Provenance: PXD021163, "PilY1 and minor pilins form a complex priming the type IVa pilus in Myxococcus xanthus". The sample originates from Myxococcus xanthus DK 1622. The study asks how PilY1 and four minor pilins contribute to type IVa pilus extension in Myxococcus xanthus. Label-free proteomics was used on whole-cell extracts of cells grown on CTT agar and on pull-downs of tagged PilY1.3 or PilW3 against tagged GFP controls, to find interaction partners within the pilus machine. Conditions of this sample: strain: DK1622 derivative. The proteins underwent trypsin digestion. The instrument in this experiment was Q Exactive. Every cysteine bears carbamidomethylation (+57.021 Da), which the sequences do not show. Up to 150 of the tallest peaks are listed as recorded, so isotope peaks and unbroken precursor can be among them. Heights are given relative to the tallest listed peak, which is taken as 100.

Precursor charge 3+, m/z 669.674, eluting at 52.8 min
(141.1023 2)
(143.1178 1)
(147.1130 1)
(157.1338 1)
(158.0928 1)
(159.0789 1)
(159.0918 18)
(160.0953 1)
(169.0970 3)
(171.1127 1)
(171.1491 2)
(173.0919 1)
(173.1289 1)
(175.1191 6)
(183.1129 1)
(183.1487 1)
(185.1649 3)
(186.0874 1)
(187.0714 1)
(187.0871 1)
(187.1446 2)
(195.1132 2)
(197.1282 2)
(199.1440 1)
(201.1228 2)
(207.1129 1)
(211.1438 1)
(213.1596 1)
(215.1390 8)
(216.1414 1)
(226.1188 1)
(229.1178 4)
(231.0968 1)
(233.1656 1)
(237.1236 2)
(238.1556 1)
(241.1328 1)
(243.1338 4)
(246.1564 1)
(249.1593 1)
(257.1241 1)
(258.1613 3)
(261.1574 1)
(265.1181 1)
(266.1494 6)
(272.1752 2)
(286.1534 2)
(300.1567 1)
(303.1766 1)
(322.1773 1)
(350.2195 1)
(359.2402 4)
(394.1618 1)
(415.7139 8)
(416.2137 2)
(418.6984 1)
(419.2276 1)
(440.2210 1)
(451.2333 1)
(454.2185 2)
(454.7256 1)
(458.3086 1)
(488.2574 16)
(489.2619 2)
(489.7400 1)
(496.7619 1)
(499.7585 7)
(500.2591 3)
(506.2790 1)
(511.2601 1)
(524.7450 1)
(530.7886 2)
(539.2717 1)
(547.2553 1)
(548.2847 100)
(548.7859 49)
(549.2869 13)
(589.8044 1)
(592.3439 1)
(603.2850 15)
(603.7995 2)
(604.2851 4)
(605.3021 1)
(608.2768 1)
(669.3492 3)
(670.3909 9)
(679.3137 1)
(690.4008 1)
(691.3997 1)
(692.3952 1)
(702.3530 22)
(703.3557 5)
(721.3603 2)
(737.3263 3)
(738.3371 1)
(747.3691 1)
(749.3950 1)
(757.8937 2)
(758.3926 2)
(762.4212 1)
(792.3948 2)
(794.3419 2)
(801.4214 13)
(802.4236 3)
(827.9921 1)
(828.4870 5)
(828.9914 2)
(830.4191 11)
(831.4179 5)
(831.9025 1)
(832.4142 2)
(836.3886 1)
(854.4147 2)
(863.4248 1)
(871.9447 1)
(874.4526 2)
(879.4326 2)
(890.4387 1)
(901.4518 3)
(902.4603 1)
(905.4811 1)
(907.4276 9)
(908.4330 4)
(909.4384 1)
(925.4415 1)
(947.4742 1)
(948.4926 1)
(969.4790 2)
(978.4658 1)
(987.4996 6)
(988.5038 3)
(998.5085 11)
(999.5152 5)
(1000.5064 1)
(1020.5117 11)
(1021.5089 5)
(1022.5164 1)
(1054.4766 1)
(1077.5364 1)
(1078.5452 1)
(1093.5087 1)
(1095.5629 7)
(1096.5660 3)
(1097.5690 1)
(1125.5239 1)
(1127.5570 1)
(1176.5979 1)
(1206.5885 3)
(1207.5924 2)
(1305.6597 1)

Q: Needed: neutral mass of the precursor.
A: A neutral mass of 2006.000 Da follows from (m/z − 1.00728) × 3.

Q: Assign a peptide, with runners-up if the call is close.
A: IDAPSHSQALWVVDGQQR
ID confidence: 99%

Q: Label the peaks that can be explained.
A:
y(1): 175.1191
y(2): 303.1766
y(4): 488.2574
y(5): 603.2850
y(6): 702.3530
y(7): 801.4214
y(8): 987.4996
b(2): 229.1178
b(3): 300.1567
b(8): 836.3886
b(8)²⁺: 418.6984
b(9): 907.4276
b(9)²⁺: 454.2185
b(10): 1020.5117
b(11): 1206.5885
b(11)²⁺: 603.7995
b(12): 1305.6597
y(1)-NH3: 158.0928
y(2)-NH3: 286.1534
a(2): 201.1228
a(9): 879.4326
internal PSHSQA: 608.2768
immonium W: 159.0918
immonium W isotope: 160.0953
y(4) isotope: 489.2619
y(5) isotope: 604.2851
y(6) isotope: 703.3557
y(7) isotope: 802.4236
b(9) isotope: 908.4330
b(9) 2nd isotope: 909.4384
y(8) isotope: 988.5038
b(10) isotope: 1021.5089
b(10) 2nd isotope: 1022.5164
b(11) isotope: 1207.5924

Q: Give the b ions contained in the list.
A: b2, b3, b8, b9, b10, b11 and b12.

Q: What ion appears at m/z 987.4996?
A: The annotation at m/z 987.4996 is y(8), which stands for the last 8 residues (WVVDGQQR), charge 1+.